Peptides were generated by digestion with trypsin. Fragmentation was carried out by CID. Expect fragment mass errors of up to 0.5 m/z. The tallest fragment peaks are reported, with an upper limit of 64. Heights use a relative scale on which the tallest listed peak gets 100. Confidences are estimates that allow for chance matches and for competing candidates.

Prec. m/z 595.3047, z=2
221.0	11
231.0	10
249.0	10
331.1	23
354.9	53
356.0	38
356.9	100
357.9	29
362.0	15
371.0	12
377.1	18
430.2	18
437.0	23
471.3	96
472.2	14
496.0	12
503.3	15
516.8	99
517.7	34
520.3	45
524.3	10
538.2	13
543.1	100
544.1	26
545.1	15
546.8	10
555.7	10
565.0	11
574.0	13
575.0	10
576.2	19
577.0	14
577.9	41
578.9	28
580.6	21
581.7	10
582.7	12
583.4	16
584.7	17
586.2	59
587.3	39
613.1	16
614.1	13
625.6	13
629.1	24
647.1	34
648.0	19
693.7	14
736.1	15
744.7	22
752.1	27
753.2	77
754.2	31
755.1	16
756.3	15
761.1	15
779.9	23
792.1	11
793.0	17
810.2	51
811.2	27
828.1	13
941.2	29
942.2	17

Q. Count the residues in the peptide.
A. 11 residues.

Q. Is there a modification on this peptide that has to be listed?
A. No reportable modification.

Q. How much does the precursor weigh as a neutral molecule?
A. 1188.595 Da, i.e. (m/z − 1.00728) × 2.

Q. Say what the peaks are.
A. y(3) +VGR (331.1); y(5) +PD (543.1); y(7) +PI (753.2); y(7)²⁺ (377.1); y(8) +G (810.2); y(9) +M (941.2); y(9)²⁺ (471.3); b(2) +FT (249.0); b(4) +MG (437.0); b(6) +PI (647.1); b(3)-H2O (362.0); b(6)-H2O (629.1); a(2) (221.0); precursor-H2O²⁺ (586.2); y(5) M+1 (544.1); b(6) M+1 (648.0); y(7) M+1 (754.2); y(8) M+1 (811.2); y(9) M+1 (942.2)

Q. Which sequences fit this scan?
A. FTMGPIPDVGR (very strong, 98%)

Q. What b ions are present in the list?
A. b2, b4 and b6.

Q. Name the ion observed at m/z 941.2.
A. m/z 941.2 = y(9); the last 9 residues (MGPIPDVGR), charge 1+.